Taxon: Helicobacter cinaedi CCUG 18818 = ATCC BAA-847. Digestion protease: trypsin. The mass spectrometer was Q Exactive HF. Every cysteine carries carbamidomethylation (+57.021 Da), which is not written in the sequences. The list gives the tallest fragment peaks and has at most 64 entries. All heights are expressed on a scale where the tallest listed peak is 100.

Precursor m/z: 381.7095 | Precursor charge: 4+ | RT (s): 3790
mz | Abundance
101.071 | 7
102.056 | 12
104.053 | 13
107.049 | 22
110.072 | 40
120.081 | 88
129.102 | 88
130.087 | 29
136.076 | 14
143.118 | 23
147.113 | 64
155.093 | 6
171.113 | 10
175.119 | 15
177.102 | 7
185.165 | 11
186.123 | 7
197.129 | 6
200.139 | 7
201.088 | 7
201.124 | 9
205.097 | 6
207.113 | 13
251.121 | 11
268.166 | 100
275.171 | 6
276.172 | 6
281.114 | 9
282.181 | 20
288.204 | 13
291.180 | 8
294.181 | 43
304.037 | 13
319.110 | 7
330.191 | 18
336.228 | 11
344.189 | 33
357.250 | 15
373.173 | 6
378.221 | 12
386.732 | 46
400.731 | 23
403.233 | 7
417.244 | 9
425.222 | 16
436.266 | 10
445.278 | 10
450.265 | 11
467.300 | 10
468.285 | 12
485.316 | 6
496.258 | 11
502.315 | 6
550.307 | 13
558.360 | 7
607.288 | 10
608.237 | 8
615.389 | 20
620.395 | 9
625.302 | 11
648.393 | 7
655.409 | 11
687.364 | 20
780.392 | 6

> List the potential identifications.
GKNLHHIVEAMFK
Conf.: 0.99
Could also be: none in contention

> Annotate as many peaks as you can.
mz,ion
102.056,imm. E
104.053,imm. M
110.072,imm. H
120.081,imm. F
129.102,y1-H2O
130.087,y1-NH3
147.113,y1
186.123,b2
276.172,y2-H2O
294.181,y2
344.189,b6++
400.731,b7++
425.222,y3
450.265,b8++
496.258,y4
550.307,b5
607.288,y5-H2O
625.302,y5
687.364,b6

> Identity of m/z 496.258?
The ion at m/z 496.258 is y4, corresponding to the last 4 residues (AMFK), charge 1+.